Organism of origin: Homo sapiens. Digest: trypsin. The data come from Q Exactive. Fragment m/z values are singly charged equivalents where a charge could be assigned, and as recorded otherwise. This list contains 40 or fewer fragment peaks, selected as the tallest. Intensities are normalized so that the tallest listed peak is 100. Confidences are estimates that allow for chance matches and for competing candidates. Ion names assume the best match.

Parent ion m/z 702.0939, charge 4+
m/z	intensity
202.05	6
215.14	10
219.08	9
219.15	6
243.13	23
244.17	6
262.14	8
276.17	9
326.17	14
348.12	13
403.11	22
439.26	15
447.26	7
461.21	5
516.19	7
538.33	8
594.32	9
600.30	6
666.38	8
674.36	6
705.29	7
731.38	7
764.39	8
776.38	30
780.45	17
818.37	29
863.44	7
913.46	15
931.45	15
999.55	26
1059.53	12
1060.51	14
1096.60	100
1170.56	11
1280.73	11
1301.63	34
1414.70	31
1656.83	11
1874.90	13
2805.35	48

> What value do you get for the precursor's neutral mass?
First m/z − 1.00728, then × 4: 2804.346 Da.

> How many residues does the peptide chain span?
24 residues long.

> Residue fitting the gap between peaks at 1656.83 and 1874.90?
The separation is 218.07, consistent with tryptophan (W) with dioxidation at residue mass 218.07.

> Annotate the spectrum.
262.14	y2
447.26	y4
594.32	y5
731.38	y6
1059.53	y9
1301.63	y11
1414.70	y12
764.39	y13^2
1656.83	y14
1874.90	y15
219.08	b2
705.29	b7
818.37	b8
931.45	b9
1170.56	y10-NH3
2805.35	parent
461.21	internal-IW[Dioxidation]E

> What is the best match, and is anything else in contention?
1. SMGGKEDLIW[Dioxidation]ELLNQAQEHFGKDK, highly likely, 90%

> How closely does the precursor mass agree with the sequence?
We calculate m/z 702.0933, so the error is +0.9 ppm.

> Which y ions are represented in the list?
y2, y4, y5, y6, y9, y11, y12, y13, y14 and y15.

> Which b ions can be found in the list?
b2, b7, b8 and b9.

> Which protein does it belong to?
Serotransferrin (TF, P02787), residues 274 to 297.